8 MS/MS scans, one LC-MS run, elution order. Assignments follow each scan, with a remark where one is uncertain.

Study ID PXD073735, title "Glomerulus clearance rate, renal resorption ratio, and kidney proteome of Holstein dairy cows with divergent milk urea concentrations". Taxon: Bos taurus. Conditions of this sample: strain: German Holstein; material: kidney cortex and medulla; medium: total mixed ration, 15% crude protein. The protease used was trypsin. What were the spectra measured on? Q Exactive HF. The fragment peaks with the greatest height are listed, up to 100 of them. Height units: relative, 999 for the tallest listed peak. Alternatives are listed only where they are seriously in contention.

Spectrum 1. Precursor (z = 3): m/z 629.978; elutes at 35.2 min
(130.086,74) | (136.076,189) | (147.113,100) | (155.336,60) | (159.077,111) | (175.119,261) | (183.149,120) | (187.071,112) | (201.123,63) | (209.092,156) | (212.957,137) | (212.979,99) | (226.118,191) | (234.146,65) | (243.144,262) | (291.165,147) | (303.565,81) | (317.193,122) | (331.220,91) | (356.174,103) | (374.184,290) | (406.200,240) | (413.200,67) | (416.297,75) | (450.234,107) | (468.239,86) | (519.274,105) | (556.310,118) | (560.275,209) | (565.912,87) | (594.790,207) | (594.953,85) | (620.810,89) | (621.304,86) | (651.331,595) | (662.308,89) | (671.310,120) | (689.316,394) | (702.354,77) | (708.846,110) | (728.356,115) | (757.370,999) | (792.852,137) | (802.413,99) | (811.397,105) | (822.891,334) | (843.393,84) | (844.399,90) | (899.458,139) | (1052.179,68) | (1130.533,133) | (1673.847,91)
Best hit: NKMPDLPGAAGEPYDRR with an M+1 precursor (confidence 90%)
Formula: C80H127N25O26S; Matched intensity: 47%; Neutral mass: 1886.912 Da (M+1 peak); Residues the ladder does not order: N1-K2, P7-D15
Interpreted peaks:
mz,ion
175.119,y1
331.220,y2
594.790,y11 2+
651.331,y12 2+
708.846,y13 2+
757.370,y14 2+
822.891,y15 2+
243.144,b2
374.184,b3
226.118,b2-NH3
356.174,b3-H2O
159.077,int GE-CO
187.071,int GE
136.076,Imm-Y

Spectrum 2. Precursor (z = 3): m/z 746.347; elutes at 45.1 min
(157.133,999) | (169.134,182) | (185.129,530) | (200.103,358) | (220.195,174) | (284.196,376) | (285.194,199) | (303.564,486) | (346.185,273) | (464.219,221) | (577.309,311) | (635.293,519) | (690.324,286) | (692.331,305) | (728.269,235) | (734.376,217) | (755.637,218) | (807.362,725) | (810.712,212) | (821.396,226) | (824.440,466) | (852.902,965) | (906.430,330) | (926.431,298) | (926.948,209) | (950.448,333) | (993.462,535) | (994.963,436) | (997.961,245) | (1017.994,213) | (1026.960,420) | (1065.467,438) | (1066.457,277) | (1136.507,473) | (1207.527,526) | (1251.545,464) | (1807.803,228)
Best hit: ALSNM(+15.99)PVEKEESVDDIW(+15.99)SR (confidence 70%)
Neutral mass: 2236.019 Da
Interpreted peaks:
mz,ion
464.219,y3
577.309,y4
692.331,y5
807.362,y6
906.430,y7
993.462,y8
1251.545,y10
690.324,y11 2+
852.902,y14 2+
926.431,y15 2+
1026.960,y17 2+
185.129,b2
994.963,y17-CH4SO 2+
157.133,a2

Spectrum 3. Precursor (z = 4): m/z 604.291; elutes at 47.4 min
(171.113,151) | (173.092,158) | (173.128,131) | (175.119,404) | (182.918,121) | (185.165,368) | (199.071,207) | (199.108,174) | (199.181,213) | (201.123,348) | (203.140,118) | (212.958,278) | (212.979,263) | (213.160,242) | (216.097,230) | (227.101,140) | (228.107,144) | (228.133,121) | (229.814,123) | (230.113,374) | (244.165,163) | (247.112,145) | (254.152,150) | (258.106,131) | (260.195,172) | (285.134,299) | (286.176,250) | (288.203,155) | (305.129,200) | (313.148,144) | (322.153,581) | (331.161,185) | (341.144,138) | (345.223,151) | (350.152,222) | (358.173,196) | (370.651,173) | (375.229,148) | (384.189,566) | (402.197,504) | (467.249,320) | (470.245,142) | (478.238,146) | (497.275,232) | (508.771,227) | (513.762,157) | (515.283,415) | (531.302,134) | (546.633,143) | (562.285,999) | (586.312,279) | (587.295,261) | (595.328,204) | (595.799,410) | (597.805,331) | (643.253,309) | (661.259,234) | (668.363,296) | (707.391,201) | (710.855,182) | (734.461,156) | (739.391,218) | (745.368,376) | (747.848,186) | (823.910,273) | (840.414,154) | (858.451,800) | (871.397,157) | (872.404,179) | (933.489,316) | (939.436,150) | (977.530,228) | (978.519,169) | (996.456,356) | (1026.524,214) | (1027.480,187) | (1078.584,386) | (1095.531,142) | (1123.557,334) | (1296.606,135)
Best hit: FHDSSSPLM(+15.99)VTAPSAEAHWAVR with an M+2 precursor (confidence 99%)
Formula: C106H158N30O33S; Matched intensity: 24%; Neutral mass: 2413.135 Da (M+2 peak); Residues the ladder does not order: F1-H2, D3-S6, P7-L8, M9-T11, A15-E16, A20-V21
Interpreted peaks:
mz,ion
175.119,y1
345.223,y3
531.302,y4
668.363,y5
739.391,y6
470.245,y8 2+
1026.524,y9
513.762,y9 2+
1123.557,y10
562.285,y10 2+
597.805,y11 2+
285.134,b2
661.259,b6
871.397,b8
643.253,b6-H2O
370.651,b7-H2O 2+
872.404,b8 isotope

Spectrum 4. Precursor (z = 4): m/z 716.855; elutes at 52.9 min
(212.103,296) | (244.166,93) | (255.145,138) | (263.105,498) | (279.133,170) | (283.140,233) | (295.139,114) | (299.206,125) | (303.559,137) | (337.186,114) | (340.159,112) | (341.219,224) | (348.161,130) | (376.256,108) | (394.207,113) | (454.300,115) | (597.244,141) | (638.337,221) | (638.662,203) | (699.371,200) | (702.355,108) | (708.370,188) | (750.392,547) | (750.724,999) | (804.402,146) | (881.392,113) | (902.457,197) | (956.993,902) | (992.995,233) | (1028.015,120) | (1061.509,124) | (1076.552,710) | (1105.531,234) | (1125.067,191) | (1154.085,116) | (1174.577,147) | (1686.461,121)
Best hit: GGPAGSMGPPAAPSSFRPEDELEHLTKK with an M+1 precursor (confidence 90%)
Formula: C124H195N35O41S; Matched intensity: 57%; Neutral mass: 2863.391 Da (M+1 peak); Residues the ladder does not order: G2-P3, S6-G8, P13-L25, T26-K28
Interpreted peaks:
mz,ion
376.256,y3
956.993,y16 2+
638.337,y16 3+
1028.015,y18 2+
1076.552,y19 2+
1125.067,y20 2+
750.392,y20 3+
702.355,y27 4+
212.103,b3
283.140,b4
340.159,b5
597.244,b8-H2O
255.145,a4
337.186,int PPAA
750.724,y20 3+ isotope

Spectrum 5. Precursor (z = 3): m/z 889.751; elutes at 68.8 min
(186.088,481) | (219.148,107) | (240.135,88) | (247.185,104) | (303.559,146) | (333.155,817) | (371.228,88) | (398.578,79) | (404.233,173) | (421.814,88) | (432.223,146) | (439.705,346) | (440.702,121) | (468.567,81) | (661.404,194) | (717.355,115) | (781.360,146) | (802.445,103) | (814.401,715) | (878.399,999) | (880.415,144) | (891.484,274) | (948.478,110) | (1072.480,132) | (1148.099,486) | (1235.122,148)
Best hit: GQFVPVGGTWVEMDGNLPSGESM(+15.99)VR with an M+2 precursor (confidence 50%); else GQFVPVGGTWVEMDGN(+0.98)LPSGESM(+15.99)VR with an M+1 precursor (confidence 5%)
Neutral mass: 2666.231 Da (M+2 peak)
Interpreted peaks, assuming the first:
mz,ion
781.360,y7
878.399,y8
439.705,y8 2+
186.088,b2
333.155,b3
432.223,b4
717.355,y7-CH4SO
814.401,y8-CH4SO

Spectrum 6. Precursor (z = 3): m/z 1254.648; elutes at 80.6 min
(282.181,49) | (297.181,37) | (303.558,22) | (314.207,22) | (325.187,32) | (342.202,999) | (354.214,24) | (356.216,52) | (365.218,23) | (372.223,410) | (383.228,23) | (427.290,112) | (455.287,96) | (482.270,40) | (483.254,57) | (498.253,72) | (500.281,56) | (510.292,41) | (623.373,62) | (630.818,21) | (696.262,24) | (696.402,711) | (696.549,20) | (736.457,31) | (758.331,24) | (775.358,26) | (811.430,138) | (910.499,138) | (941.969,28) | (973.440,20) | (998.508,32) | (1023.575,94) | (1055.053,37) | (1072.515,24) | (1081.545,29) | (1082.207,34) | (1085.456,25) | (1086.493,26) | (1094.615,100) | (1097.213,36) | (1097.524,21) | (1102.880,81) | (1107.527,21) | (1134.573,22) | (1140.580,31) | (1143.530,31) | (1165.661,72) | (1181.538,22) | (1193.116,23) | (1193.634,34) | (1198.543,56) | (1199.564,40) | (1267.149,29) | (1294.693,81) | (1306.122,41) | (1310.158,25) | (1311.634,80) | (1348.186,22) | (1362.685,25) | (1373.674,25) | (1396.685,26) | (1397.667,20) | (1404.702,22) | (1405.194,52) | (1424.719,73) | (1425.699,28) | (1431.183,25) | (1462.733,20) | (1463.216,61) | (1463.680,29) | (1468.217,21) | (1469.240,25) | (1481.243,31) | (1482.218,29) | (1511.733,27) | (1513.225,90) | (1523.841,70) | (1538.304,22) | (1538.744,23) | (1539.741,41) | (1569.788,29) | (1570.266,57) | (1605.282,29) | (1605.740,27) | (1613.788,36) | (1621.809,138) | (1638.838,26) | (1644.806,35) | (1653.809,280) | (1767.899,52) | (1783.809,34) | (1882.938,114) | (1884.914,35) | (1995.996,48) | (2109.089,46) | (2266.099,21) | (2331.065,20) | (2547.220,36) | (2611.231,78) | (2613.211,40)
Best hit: VELLPALTDNYM(+15.99)YLLIDEDTKEAAIVDPVQPQK with an M+1 precursor (confidence 99%)
Formula: C169H270N38O56S; Matched intensity: 71%; Neutral mass: 3760.922 Da (M+1 peak); Residues the ladder does not order: V1-L3, Y11-M12, T20-K21, P28-V29, P31-K33
Interpreted peaks:
mz,ion
372.223,y3
500.281,y4
696.402,y6
811.430,y7
910.499,y8
1023.575,y9
1094.615,y10
1165.661,y11
1294.693,y12
1523.841,y14
1638.838,y15
1767.899,y16
1882.938,y17
941.969,y17 2+
1995.996,y18
998.508,y18 2+
2109.089,y19
1055.053,y19 2+
1193.116,y21 2+
1348.186,y23 2+
1405.194,y24 2+
1462.733,y25 2+
1513.225,y26 2+
1569.788,y27 2+
1605.282,y28 2+
1653.809,y29 2+
1140.580,y30 3+
342.202,b3
455.287,b4
623.373,b6
736.457,b7
1539.741,b13
354.214,y3-H2O
482.270,y4-H2O
483.254,y4-NH3
1396.685,y24-NH3 2+
1481.243,y26-CH4SO 2+
1644.806,y29-H2O 2+
314.207,a3
427.290,a4
1511.733,a13
282.181,int LPA
325.187,int PVQ
356.216,int ELL
383.228,int PALT
498.253,int PALTD

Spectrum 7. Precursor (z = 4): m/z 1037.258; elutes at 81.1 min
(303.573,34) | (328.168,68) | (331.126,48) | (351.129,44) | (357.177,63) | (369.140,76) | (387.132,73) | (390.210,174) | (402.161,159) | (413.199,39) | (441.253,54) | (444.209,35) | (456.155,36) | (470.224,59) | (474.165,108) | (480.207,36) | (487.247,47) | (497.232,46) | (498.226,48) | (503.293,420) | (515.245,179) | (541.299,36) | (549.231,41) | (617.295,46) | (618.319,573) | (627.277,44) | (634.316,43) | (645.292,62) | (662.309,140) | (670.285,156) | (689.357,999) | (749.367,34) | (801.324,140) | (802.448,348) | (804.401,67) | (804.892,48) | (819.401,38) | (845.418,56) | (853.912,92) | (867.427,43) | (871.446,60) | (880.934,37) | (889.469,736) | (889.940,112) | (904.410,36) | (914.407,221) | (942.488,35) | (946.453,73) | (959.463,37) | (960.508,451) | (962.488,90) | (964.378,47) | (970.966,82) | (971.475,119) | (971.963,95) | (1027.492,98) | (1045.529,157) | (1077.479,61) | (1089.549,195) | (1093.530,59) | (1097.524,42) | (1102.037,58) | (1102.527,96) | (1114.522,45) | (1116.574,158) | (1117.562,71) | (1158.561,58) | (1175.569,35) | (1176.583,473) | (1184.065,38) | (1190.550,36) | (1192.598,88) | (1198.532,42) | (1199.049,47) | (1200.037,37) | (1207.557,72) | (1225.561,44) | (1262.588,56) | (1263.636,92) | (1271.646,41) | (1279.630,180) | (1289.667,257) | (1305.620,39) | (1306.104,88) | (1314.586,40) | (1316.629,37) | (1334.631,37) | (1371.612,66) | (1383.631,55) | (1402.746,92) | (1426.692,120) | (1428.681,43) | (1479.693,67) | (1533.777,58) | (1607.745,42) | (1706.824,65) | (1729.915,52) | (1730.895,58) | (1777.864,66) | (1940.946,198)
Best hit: ASNEIFPSLDKNYQVAYPDC(+71.04)SPVMILSEASLADLNTR with an M+3 precursor (confidence 99%)
Formula: C181H284N46O61S2; Matched intensity: 70%; Neutral mass: 4145.003 Da (M+3 peak); Residues the ladder does not order: A1-E4, P7-N12, P18-S21, P22-V23, N35-R37
Interpreted peaks:
mz,ion
390.210,y3
503.293,y4
618.319,y5
689.357,y6
802.448,y7
889.469,y8
960.508,y9
1089.549,y10
1176.583,y11
1289.667,y12
1402.746,y13
1533.777,y14
1729.915,y16
1102.037,y20 2+
402.161,b4
515.245,b5
662.309,b6
1316.629,b12
1479.693,b13
1607.745,b14
804.401,b14 2+
1706.824,b15
853.912,b15 2+
1777.864,b16
1940.946,b17
970.966,b17 2+
1207.557,b21 2+
1305.620,b23 2+
871.446,y8-H2O
942.488,y9-H2O
1158.561,y11-H2O
1271.646,y12-H2O
1093.530,y20-NH3 2+
497.232,b5-H2O
498.226,b5-NH3
645.292,b6-NH3
845.418,b15-NH3 2+
880.934,b16-NH3 2+
1198.532,b21-H2O 2+
1199.049,b21-NH3 2+
487.247,a5
634.316,a6
328.168,int PVM
331.126,int SNE
357.177,int NEI
387.132,int PDC(+71.04)
413.199,int PSLD
441.253,int PVMI
444.209,int SNEI
474.165,int PDC(+71.04)S
541.299,int PSLDK
670.285,int PDC(+71.04)SPV
971.475,b17 2+ isotope

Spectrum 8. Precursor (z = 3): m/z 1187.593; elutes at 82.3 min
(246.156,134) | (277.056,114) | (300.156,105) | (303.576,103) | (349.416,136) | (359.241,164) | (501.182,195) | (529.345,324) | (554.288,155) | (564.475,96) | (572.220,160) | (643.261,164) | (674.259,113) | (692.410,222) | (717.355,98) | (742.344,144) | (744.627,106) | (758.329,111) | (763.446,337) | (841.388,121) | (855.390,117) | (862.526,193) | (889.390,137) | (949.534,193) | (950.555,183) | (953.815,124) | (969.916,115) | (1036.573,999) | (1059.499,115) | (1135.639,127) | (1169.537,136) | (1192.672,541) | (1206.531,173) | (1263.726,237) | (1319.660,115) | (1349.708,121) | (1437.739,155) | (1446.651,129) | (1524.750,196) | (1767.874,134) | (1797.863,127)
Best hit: EIISEMGELGM(+15.99)LGPTIQGYSC(+71.04)AGVSSVAYGLLAR with an M+1 precursor (confidence 90%)
Formula: C154H251N39O51S3; Matched intensity: 61%; Neutral mass: 3559.757 Da (M+1 peak); Residues the ladder does not order: E1-E8, L9-G10, L12-S20, G30-L31, A33-R34
Interpreted peaks:
mz,ion
246.156,y2
359.241,y3
529.345,y5
692.410,y6
763.446,y7
862.526,y8
949.534,y9
1036.573,y10
1135.639,y11
1192.672,y12
1263.726,y13
1437.739,y14
889.390,b8
1059.499,b10
1206.531,b11
554.288,b5-H2O
742.344,b7-H2O
1797.863,b17-H2O
300.156,int GEL